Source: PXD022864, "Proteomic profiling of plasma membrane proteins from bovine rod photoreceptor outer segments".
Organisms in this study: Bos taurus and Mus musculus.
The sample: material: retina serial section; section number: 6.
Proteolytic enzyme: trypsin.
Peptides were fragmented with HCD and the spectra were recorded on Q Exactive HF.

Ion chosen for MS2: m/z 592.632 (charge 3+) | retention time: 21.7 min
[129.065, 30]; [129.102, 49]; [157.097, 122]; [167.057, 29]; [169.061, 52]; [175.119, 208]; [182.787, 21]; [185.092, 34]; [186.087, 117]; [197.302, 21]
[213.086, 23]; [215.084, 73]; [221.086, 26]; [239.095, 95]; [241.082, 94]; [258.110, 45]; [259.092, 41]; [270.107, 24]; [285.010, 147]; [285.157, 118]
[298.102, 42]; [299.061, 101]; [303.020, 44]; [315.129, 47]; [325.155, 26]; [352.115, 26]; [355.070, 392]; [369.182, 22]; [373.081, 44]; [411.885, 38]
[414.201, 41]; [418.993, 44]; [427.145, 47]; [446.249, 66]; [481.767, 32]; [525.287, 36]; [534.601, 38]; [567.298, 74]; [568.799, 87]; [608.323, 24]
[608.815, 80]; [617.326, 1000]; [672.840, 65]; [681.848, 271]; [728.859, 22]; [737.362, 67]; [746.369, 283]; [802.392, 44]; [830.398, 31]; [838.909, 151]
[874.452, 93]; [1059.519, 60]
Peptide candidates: {"VGQEEPSSAPARPASHR": "secure"}
Formula: C73H118N26O26; Calculated mass: 1774.8711 Da; Matched intensity: 66%; Protein match: Calcium-binding protein 4 (Cabp4, Q8VHC5); Protein positions: 74-90; Measured neutral mass: 1774.874 Da; Stretches of unproven order: P10-R12, P13-H16
Interpreted peaks: a2 at 129.102, b2 at 157.097, y1 at 175.119, PS internal at 185.092, GQ internal at 186.087, EE-H2O internal at 241.082, QE internal at 258.110, EE internal at 259.092, b3 at 285.157, GQE internal at 315.129, b4 at 414.201, y8^2 at 446.249, y9^2 at 481.767, y10^2 at 525.287, y5 at 567.298, y11^2 at 568.799, y12-H2O^2 at 608.323, y12-NH3^2 at 608.815, y12^2 at 617.326, y13-H2O^2 at 672.840, y13^2 at 681.848, y14-H2O^2 at 737.362, y14^2 at 746.369, y16-NH3^2 at 830.398, y16^2 at 838.909